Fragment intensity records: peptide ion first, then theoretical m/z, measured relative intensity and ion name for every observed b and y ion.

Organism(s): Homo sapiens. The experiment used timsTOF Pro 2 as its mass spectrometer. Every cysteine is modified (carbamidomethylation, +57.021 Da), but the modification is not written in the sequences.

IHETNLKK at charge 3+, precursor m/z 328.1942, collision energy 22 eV
| 275.208 | 100.0 | [y2];
| 380.193 | 65.9 | [b3];
| 388.292 | 61.0 | [y3];
| 481.241 | 58.5 | [b4];
| 595.283 | 63.4 | [b5]

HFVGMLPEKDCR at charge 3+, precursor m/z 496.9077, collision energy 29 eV
| 285.135 | 34.0 | [b2];
| 286.636 | 9.4 | [b5++];
| 335.150 | 100.0 | [y2];
| 354.161 | 6.5 | [y5++];
| 384.203 | 9.1 | [b3];
| 402.687 | 41.5 | [y6++];
| 441.224 | 67.4 | [b4];
| 450.177 | 40.8 | [y3];
| 459.229 | 8.0 | [y7++];
| 520.273 | 1.1 | [b9++];
| 524.749 | 6.3 | [y8++];
| 553.260 | 5.6 | [y9++];
| 572.265 | 67.6 | [b5];
| 577.787 | 4.8 | [b10++];
| 578.271 | 66.5 | [y4];
| 602.794 | 10.5 | [y10++];
| 676.328 | 11.2 | [y11++];
| 685.349 | 23.1 | [b6];
| 707.314 | 58.5 | [y5];
| 782.402 | 5.5 | [b7];
| 804.367 | 95.6 | [y6];
| 917.451 | 6.5 | [y7];
| 1048.491 | 2.6 | [y8];
| 1105.513 | 7.3 | [y9]

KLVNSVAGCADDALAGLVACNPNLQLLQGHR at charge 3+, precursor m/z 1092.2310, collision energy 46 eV
| 369.199 | 36.8 | [y3];
| 497.258 | 86.9 | [y4];
| 539.809 | 46.0 | [y9++];
| 588.336 | 98.7 | [y10++];
| 610.342 | 55.3 | [y5];
| 615.793 | 40.8 | [b12++];
| 641.398 | 35.5 | [b6];
| 645.357 | 63.1 | [y11++];
| 651.311 | 64.5 | [b13++];
| 707.853 | 31.6 | [b14++];
| 712.435 | 51.3 | [b7];
| 760.891 | 13.2 | [y13++];
| 769.457 | 13.2 | [b8];
| 771.883 | 89.5 | [b16++];
| 810.425 | 100.0 | [y14++];
| 828.425 | 31.6 | [b17++];
| 851.485 | 27.6 | [y7];
| 895.478 | 90.8 | [y16++];
| 993.493 | 30.3 | [b20++];
| 1080.571 | 69.7 | [y20++];
| 1173.603 | 14.5 | [y22++];
| 1175.664 | 15.8 | [y10];
| 1253.618 | 98.7 | [y23++];
| 1282.129 | 26.3 | [y24++];
| 1289.707 | 46.0 | [y11];
| 1317.647 | 94.7 | [y25++];
| 1367.182 | 32.9 | [y26++];
| 1389.718 | 44.7 | [b27++];
| 1414.699 | 42.1 | [b14];
| 1449.738 | 17.1 | [y12];
| 1467.719 | 42.1 | [y28++];
| 1520.775 | 15.8 | [y13];
| 1542.758 | 14.5 | [b16]

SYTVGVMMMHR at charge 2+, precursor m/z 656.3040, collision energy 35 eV
| 251.103 | 100.0 | [b2];
| 352.150 | 34.2 | [b3];
| 574.259 | 11.7 | [y4];
| 861.389 | 9.0 | [y7];
| 960.458 | 23.4 | [y8];
| 1061.505 | 21.6 | [y9]

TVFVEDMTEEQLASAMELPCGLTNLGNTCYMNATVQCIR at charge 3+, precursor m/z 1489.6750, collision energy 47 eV
| 576.292 | 90.5 | [y4];
| 1093.511 | 39.7 | [y19++];
| 1222.053 | 100.0 | [y21++];
| 1309.562 | 17.5 | [b11];
| 1415.623 | 33.3 | [y11];
| 1487.671 | 20.6 | [y26++]

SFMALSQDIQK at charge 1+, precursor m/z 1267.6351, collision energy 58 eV
| 366.148 | 54.0 | [b3];
| 437.185 | 100.0 | [b4];
| 503.282 | 34.0 | [y4];
| 550.269 | 37.0 | [b5];
| 631.341 | 63.0 | [y5];
| 637.301 | 56.0 | [b6];
| 718.373 | 24.0 | [y6];
| 765.360 | 10.0 | [b7];
| 831.457 | 44.0 | [y7];
| 880.387 | 53.0 | [b8];
| 902.494 | 12.0 | [y8];
| 993.471 | 23.0 | [b9];
| 1033.535 | 36.0 | [y9];
| 1121.530 | 11.0 | [b10];
| 1180.603 | 12.0 | [y10]

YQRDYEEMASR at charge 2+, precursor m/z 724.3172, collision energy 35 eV
| 464.229 | 73.3 | [y4];
| 563.257 | 33.3 | [b4];
| 593.271 | 33.3 | [y5];
| 726.321 | 70.0 | [b5];
| 855.363 | 33.3 | [b6];
| 984.406 | 100.0 | [b7];
| 1000.404 | 83.3 | [y8];
| 1115.446 | 76.7 | [b8];
| 1186.483 | 76.7 | [b9]

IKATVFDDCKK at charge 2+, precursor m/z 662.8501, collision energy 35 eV
| 242.186 | 100.0 | [b2];
| 313.223 | 62.2 | [b3];
| 550.265 | 82.9 | [y4];
| 660.408 | 28.1 | [b6];
| 665.292 | 14.6 | [y5];
| 812.361 | 80.5 | [y6];
| 890.462 | 17.1 | [b8];
| 911.429 | 50.0 | [y7];
| 1012.477 | 29.3 | [y8];
| 1050.492 | 20.7 | [b9];
| 1083.514 | 92.7 | [y9]

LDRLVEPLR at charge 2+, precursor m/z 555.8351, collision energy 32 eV
| 288.203 | 32.9 | [y2];
| 385.219 | 11.8 | [b3];
| 385.256 | 74.1 | [y3];
| 498.303 | 50.6 | [b4];
| 514.298 | 100.0 | [y4];
| 597.372 | 58.8 | [b5];
| 613.367 | 83.5 | [y5];
| 726.414 | 94.1 | [b6];
| 726.451 | 83.5 | [y6];
| 823.467 | 65.9 | [b7];
| 936.551 | 94.1 | [b8]

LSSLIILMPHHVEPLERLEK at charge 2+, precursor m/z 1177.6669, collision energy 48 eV
| 514.324 | 100.0 | [b5];
| 627.408 | 41.1 | [b6];
| 871.532 | 39.3 | [b8];
| 884.520 | 41.1 | [y7];
| 1105.644 | 67.9 | [b10]